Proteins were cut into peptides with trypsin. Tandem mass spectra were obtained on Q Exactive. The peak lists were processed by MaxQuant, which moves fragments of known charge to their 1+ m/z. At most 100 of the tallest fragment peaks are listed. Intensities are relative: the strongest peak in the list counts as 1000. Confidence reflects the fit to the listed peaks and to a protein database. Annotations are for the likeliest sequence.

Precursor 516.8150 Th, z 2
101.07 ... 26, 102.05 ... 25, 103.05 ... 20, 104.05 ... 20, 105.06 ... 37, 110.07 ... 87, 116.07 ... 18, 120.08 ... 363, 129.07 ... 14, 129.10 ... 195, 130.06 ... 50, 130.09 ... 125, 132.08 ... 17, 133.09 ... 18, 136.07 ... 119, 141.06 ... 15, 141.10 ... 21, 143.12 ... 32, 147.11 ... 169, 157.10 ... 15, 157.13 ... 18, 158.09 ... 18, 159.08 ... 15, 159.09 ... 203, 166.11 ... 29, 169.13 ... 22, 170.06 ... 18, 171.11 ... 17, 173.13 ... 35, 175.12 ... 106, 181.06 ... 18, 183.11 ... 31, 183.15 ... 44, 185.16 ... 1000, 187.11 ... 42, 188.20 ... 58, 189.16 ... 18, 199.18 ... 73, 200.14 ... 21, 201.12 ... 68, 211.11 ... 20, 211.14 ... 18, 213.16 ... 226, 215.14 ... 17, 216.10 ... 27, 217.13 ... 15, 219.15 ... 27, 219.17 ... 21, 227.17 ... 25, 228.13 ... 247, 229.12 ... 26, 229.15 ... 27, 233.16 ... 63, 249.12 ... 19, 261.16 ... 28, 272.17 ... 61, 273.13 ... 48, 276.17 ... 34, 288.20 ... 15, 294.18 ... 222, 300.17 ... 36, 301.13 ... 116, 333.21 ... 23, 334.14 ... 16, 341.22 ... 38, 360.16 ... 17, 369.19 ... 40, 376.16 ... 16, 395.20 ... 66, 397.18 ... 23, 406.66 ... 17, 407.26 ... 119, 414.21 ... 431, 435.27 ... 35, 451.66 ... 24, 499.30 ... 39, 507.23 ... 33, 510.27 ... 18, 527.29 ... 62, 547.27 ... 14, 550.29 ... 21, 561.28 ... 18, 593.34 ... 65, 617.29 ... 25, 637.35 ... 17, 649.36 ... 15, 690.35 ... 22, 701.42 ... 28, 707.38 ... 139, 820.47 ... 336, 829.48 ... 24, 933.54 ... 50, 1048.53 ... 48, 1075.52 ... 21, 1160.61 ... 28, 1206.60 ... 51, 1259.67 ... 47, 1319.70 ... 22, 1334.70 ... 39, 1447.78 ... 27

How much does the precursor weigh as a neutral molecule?
The calculation (m/z − 1.00728) × 2 returns 1031.615 Da.

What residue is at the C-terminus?
Lysine (K).

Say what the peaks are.
147.11 -> y1+ +K | 294.18 -> y2+ +F | 407.26 -> y3+ +I | 593.34 -> y4+ +W | 707.38 -> y5+ +N | 820.47 -> y6+ +I | 213.16 -> b2+ +VI | 129.10 -> y1-H2O+ | 130.09 -> y1-NH3+ | 276.17 -> y2-H2O+ | 690.35 -> y5-NH3+ | 185.16 -> a2+ | 199.18 -> internal-II-CO | 200.14 -> internal-IN-CO | 227.17 -> internal-II | 228.13 -> internal-IN | 233.16 -> internal-IF-CO | 261.16 -> internal-IF | 272.17 -> internal-WI-CO | 273.13 -> internal-NW-CO | 300.17 -> internal-WI | 301.13 -> internal-NW | 341.22 -> internal-IIN | 414.21 -> internal-INW | 527.29 -> internal-IINW | 561.28 -> internal-NWIF | 120.08 -> imm(F) | 159.09 -> imm(W)

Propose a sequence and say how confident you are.
VIINWIFK
Conf.: firm
Lower-ranked matches: nothing close

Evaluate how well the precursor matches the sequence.
The calculated m/z comes out at 516.8157, for an error of -1.3 ppm.

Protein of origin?
Vacuolar fusion protein MON1 (DASC09_006330, A0AAV5QEX9, Saccharomycopsis crataegensis), residues 796 to 803.